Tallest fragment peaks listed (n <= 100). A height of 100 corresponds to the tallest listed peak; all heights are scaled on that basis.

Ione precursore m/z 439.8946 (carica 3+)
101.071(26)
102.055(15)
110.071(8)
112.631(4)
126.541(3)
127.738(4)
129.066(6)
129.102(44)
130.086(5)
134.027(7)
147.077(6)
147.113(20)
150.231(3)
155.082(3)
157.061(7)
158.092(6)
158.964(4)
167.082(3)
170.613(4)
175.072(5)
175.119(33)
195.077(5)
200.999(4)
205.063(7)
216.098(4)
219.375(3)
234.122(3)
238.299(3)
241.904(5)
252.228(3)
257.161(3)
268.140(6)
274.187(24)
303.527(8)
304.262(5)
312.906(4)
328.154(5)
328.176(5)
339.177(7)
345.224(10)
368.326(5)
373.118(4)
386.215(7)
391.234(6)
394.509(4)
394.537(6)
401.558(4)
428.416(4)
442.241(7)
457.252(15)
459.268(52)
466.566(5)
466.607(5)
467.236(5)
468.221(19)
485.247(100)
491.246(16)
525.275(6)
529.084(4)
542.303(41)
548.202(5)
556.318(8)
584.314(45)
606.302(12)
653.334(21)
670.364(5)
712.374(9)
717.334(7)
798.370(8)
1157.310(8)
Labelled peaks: 485.247: b4 | 459.268: y4 | 584.314: b5 | 542.303: y5-CH4SO | 175.119: y1 | 101.071: a1 | 274.187: y2 | 468.221: b4-NH3 | 457.252: a4 | 102.055: Imm-E | 606.302: y5 | 345.224: y3 | 712.374: b6 | 556.318: a5 | 442.241: y4-NH3 | 717.334: y6-NH3 | 339.177: b3-NH3 | 268.140: b2-NH3 | 158.092: y1-NH3 | 670.364: y6-CH4SO | 467.236: b4-H2O | 257.161: y2-NH3 | 234.122: b4-H2O 2+
Proposed sequence: QRAEVQM[Oxidation]NAVR (0.99)
Elemental formula: C52H92N20O18S | Intensity explained: 59% | Cleavages seen: 7 of 10 | Order taken from the database: Q1-E4

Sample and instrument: organism=Schistosoma mansoni. Experimental condition: material: esophageal fragment; time: adult, 45 days after mouse infection. The sample was digested using trypsin.